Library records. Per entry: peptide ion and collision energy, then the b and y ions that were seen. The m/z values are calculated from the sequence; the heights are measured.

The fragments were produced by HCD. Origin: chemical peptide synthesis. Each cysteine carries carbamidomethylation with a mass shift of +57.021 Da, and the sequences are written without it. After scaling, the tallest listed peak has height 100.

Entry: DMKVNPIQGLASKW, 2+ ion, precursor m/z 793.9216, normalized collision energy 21
205.097	6	y1
247.075	2	b2
333.192	11	y2
375.170	14	b3
420.224	14	y3
474.238	44	b4
491.261	15	y4
492.253	2	b9(2+)
584.313	4	b11(2+)
588.281	38	b5
604.345	3	y5
627.829	2	b12(2+)
661.367	17	y6
670.888	43	y12(2+)
685.334	2	b6
691.877	36	b13(2+)
736.408	100	y13(2+)
789.425	15	y7
798.418	14	b7
902.509	3	y8
926.476	14	b8
999.562	35	y9
1096.582	12	b10
1113.605	36	y10
1167.619	14	b11
1212.674	17	y11
1254.651	11	b12

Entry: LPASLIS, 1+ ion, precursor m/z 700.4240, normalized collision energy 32
211.144	17	b2
219.134	11	y2
282.181	22	b3
369.213	100	b4
482.297	99	b5
587.340	22	y6
595.381	23	b6

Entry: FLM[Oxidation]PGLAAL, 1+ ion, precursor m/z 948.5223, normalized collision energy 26
261.160	1	b2
408.195	12	b3
541.334	100	y6
562.269	5	b5
675.353	17	b6
688.370	12	y7
746.391	25	b7
817.428	19	b8

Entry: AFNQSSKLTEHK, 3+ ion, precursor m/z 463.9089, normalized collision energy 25
147.113	2	y1
219.113	12	b2
284.172	4	y2
465.256	5	y8(2+)
514.262	3	y4
529.285	7	y9(2+)
586.307	100	y10(2+)
627.346	2	y5
659.841	28	y11(2+)
842.473	1	y7
929.505	3	y8

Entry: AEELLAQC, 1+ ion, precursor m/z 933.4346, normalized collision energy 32
179.048	26	y1
201.087	48	b2
307.107	26	y2
330.130	100	b3
378.144	17	y3
443.214	61	b4
491.228	7	y4
556.298	14	b5
627.335	8	b6

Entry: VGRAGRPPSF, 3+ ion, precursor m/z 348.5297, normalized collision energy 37
157.097	34	b2
166.086	100	y1
253.118	9	y2
299.183	67	b6(2+)
313.198	15	b3
347.709	87	b7(2+)
350.171	16	y3
384.235	3	b4
396.235	24	b8(2+)
439.751	7	b9(2+)
441.257	10	b5
444.246	4	y8(2+)
447.224	33	y4
472.757	89	y9(2+)
597.358	10	b6
603.325	1	y5
660.346	12	y6
731.383	26	y7

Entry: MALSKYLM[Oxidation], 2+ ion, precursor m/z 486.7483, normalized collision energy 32
166.053	65	y1
203.085	97	b2
279.137	30	y2
316.169	13	b3
385.709	3	y6(2+)
403.201	3	b4
442.201	32	y3
570.296	32	y4
657.328	100	y5
770.412	97	y6
841.449	66	y7

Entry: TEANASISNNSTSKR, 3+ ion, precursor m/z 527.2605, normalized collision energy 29
175.119	6	y1
231.098	57	b2
302.135	7	b3
390.246	4	y3
403.709	3	y7(2+)
416.178	3	b4
447.225	20	y8(2+)
487.215	3	b5
491.294	5	y4
503.767	14	y9(2+)
547.283	37	y10(2+)
578.326	8	y5
582.802	29	y11(2+)
639.823	31	y12(2+)
675.342	100	y13(2+)
692.369	8	y6
739.863	9	y14(2+)
806.411	10	y7
893.444	45	y8
1006.528	11	y9
1093.560	10	y10
1164.597	4	y11

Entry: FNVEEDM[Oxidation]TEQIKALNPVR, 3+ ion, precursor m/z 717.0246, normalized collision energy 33
175.119	26	y1
186.124	15	y3(2+)
262.119	100	b2
361.187	10	b3
371.240	30	y3
399.253	3	y7(2+)
485.283	20	y4
490.230	2	b4
519.825	3	y9(2+)
584.346	9	y10(2+)
598.367	20	y5
634.870	9	y11(2+)
669.404	49	y6
708.387	16	y12(2+)
765.901	21	y13(2+)
797.499	52	y7
830.422	21	y14(2+)
894.943	23	y15(2+)
910.583	27	y8
944.478	18	y16(2+)
1001.499	5	y17(2+)
1038.642	25	y9
1167.684	15	y10
1268.732	11	y11

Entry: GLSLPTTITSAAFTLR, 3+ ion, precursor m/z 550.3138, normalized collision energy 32
171.113	38	b2
175.119	28	y1
258.145	35	b3
268.663	8	y4(2+)
288.203	15	y2
304.182	2	y5(2+)
371.229	6	b4
389.251	47	y3
433.740	3	y8(2+)
536.319	100	y4
607.356	99	y5
639.856	1	y12(2+)
670.377	2	b7
678.393	54	y6
696.398	3	y13(2+)
765.425	69	y7
866.473	48	y8
971.541	1	b10
979.557	6	y9
1080.605	4	y10
1260.683	4	b13

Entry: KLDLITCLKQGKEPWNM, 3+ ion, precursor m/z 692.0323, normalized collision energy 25
264.101	33	y2
547.233	33	y4
764.432	33	b13(2+)
905.998	33	b15(2+)
916.955	100	y15(2+)
973.497	67	y16(2+)